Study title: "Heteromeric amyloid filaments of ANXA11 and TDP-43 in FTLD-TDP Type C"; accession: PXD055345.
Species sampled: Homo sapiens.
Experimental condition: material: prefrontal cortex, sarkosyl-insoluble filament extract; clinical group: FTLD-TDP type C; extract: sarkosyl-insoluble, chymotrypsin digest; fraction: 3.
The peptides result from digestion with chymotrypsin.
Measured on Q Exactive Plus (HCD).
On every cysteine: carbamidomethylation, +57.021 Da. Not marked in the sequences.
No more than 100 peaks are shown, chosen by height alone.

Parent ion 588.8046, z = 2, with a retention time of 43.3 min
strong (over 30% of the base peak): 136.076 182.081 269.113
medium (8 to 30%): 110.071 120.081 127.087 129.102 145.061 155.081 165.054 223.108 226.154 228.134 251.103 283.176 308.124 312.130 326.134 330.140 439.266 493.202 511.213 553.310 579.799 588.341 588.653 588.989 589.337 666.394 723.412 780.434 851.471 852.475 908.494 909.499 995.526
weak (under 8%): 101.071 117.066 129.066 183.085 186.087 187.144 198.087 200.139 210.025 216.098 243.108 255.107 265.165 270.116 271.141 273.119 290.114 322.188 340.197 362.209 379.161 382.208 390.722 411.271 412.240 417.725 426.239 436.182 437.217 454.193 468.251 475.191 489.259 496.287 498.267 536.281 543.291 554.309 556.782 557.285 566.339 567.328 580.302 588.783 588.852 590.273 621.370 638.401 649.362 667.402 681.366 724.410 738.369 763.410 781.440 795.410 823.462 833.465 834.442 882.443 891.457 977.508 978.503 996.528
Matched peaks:
182.081 y1
269.113 y2
326.134 y3
454.193 y5
511.213 y6
155.081 b2
283.176 b3
340.197 b4
439.266 b5
553.310 b6
666.394 b7
723.412 b8
362.209 b8^2+
780.434 b9
390.722 b9^2+
851.471 b10
426.239 b10^2+
908.494 b11
995.526 b12
498.267 b12^2+
251.103 y2-H2O
308.124 y3-H2O
379.161 y4-H2O
436.182 y5-H2O
493.202 y6-H2O
265.165 b3-H2O
322.188 b4-H2O
536.281 b6-NH3
649.362 b7-NH3
763.410 b9-NH3
382.208 b9-NH3^2+
833.465 b10-H2O
834.442 b10-NH3
417.725 b10-NH3^2+
977.508 b12-H2O
978.503 b12-NH3
489.259 b12-H2O^2+
127.087 a2
411.271 a5
638.401 a7
579.799 parent-H2O^2+
101.071 internal-GA-CO
117.066 internal-GS-CO
129.066 internal-GA
145.061 internal-GS
186.087 internal-GGA
198.087 internal-AGS-H2O
200.139 internal-NI-CO
216.098 internal-AGS
226.154 internal-PK
228.134 internal-NI
243.108 internal-GGAG
271.141 internal-GVN
273.119 internal-GAGS
496.287 internal-PKGVN
136.076 Imm-Y
183.085 y1 13C
270.116 y2 13C
554.309 b6 13C
580.302 parent-H2O^2+ 13C
667.402 b7 13C
724.410 b8 13C
781.440 b9 13C
852.475 b10 13C
909.499 b11 13C
996.528 b12 13C
Match: GPKGVNIGGAGSY
P(correct): 0.99
Calculated mass: 1175.5935 Da
Mass error: +1.0 ppm
Matched intensity: 72%
From protein: Cysteine-rich protein 2 (CRIP2, P52943)
Taxon: Homo sapiens
Stretches of unproven order: G1-P2